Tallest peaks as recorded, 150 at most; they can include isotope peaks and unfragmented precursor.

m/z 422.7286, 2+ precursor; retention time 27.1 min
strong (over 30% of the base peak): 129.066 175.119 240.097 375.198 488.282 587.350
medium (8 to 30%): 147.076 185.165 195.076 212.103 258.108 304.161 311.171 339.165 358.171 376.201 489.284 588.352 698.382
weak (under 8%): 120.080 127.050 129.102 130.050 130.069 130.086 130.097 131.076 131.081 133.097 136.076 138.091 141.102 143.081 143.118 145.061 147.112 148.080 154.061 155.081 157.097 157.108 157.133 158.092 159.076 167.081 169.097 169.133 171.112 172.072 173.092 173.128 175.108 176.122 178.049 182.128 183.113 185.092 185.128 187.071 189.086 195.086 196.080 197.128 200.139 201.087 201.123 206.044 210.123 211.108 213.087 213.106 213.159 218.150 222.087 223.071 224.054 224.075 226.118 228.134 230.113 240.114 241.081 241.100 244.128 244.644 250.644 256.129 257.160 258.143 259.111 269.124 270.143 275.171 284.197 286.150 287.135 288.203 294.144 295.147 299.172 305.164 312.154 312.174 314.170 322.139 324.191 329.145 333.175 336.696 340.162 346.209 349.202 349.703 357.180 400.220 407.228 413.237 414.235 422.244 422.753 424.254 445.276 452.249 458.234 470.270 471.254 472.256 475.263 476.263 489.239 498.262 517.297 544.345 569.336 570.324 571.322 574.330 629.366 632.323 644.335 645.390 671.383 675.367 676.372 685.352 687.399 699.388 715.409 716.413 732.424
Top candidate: EQVIAER
Match confidence: 99%
Modifications: none
Calculated monoisotopic mass: 843.4450 Da
Explained intensity: 71%
Bonds covered: 6 of 6
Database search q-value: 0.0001
Order taken from the database: none
Fragment ions: 157.108 [y1-H2O], 157.133 [int(IA-CO)], 158.092 [y1-NH3], 173.092 [int(AE-CO)], 175.119 [y1], 176.122 [y1 M+1], 185.128 [int(IA)], 185.165 [int(VI-CO)], 200.139 [int(QV-CO)], 201.087 [int(AE)], 213.159 [int(VI)], 228.134 [int(QV)], 230.113 [a2], 240.097 [b2-H2O], 241.081 [b2-NH3], 241.100 [b2-H2O M+1], 244.644 [y4^2+], 258.108 [b2], 259.111 [b2 M+1], 284.197 [int(VIA)], 286.150 [y2-H2O], 287.135 [y2-NH3], 304.161 [y2], 305.164 [y2 M+1], 314.170 [int(IAE)], 339.165 [b3-H2O], 349.202 [y6-H2O^2+], 349.703 [y6-H2O^2+ M+1], 357.180 [b3], 358.171 [y3-NH3], 375.198 [y3], 376.201 [y3 M+1], 413.237 [int(VIAE)], 452.249 [b4-H2O], 470.270 [y4-H2O], 471.254 [y4-NH3], 472.256 [y4-NH3 M+1], 488.282 [y4], 489.284 [y4 M+1], 569.336 [y5-H2O], 570.324 [y5-NH3], 571.322 [y5-NH3 M+1], 587.350 [y5], 588.352 [y5 M+1], 698.382 [y6-NH3], 699.388 [y6-NH3 M+1], 715.409 [y6], 716.413 [y6 M+1]
Looks chimeric with: APSALADAK (2+, m/z 422.23): 147.112 [y1], 169.097 [b2], 218.150 [y2], 256.129 [b3], 333.175 [y3], 517.297 [y5], 675.367 [y7]

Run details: The sample is from Marchantia polymorpha. Protease used: trypsin. Data were collected with HCD fragmentation on Orbitrap Exploris 480.